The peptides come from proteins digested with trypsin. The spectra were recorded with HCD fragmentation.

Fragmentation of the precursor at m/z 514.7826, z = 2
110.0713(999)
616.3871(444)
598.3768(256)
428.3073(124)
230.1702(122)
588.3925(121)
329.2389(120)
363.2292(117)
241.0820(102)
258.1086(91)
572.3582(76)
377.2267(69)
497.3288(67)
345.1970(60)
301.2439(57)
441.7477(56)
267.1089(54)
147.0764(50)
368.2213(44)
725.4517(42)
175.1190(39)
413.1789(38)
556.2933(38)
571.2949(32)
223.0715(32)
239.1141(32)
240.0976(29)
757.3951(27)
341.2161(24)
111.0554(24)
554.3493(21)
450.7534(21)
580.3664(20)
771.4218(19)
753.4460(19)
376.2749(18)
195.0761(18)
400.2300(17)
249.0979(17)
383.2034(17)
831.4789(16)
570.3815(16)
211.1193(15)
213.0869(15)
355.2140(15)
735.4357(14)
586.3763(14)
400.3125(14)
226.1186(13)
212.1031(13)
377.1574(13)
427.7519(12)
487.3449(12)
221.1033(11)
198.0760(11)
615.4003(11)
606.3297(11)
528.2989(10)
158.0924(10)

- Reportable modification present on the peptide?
  Yes, it is modified: a TMT 6/10/11-plex tag on the N-terminus.

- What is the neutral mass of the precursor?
  The neutral mass is 1027.551 Da, from (m/z − 1.00728) × 2.

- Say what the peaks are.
  y1: 147.0764
y3: 413.1789
b1: 329.2389
b2: 428.3073
b4: 616.3871
b5: 753.4460
b5++: 377.2267
b6++: 441.7477
y2-H2O: 258.1086
b3-H2O: 497.3288
b4-H2O: 598.3768
b5-H2O: 735.4357
b5-H2O++: 368.2213
a1: 301.2439
a2: 400.3125
a3: 487.3449
a4: 588.3925
a5: 725.4517
int(TH-CO): 211.1193
int(TH-H2O): 221.1033
int(TH): 239.1141
int(HE-H2O): 249.0979
int(HE): 267.1089
H immonium: 110.0713
tag ion: 230.1702

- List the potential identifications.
  [+229.1629]-VVSTHEQ 0.85

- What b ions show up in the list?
  b1, b2, b4, b5 and b6.

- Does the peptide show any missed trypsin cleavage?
  Zero.